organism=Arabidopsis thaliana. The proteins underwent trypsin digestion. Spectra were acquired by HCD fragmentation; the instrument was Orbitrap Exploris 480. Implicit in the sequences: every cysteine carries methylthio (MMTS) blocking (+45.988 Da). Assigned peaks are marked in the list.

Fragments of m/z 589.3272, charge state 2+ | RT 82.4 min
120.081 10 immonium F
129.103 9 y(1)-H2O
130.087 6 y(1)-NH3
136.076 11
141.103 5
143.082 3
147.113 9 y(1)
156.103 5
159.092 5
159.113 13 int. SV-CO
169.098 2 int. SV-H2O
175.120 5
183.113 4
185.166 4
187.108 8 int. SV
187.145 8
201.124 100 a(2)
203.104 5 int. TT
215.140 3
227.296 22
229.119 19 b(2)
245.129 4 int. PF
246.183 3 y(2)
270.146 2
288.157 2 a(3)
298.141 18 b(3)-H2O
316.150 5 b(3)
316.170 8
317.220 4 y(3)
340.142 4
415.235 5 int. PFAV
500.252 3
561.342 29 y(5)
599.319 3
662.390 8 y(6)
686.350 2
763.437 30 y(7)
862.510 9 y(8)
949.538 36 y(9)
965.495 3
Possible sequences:
1. DISVTTPFAVK 99%
PTMs: none
Formula: C54H88N12O17
Precursor mass error: +0.7 ppm
Explained intensity: 77%
Bonds covered: 8 of 10